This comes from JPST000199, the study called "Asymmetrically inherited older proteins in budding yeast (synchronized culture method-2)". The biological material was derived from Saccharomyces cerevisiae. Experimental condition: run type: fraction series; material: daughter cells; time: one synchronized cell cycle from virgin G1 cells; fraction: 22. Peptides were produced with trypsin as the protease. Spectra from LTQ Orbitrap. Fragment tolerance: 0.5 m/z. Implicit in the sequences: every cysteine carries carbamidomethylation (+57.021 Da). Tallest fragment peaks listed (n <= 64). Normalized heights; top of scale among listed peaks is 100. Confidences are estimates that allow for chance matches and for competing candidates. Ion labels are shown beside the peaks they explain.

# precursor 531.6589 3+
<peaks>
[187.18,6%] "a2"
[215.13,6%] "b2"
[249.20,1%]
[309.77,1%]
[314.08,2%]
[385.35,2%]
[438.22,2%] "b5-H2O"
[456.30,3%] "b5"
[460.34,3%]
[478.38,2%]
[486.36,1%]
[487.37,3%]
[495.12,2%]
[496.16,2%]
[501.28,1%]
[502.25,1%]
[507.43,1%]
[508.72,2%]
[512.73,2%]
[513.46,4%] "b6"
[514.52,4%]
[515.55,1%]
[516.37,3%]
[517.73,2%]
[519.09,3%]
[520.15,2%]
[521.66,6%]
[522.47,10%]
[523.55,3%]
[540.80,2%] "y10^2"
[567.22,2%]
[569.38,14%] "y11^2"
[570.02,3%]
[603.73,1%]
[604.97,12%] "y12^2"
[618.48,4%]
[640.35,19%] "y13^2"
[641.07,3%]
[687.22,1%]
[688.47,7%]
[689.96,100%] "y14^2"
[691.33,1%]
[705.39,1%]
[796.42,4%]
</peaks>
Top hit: TIVAAGPGSVLVIHPR[Label:13C(6)]
Match confidence: fairly confident, 90%
Formula: C66[13C]6H123N21O19 | Share of listed intensity explained: 66% | Bond coverage: 5 of 15 | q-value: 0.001 | Protein: Coatomer subunit alpha (COP1, P53622) | Location: 459-474 | Protein's organism: Saccharomyces cerevisiae | Precursor neutral mass: 1591.955 Da | Order not fixed by the main ion series: T1-I2, P7-R16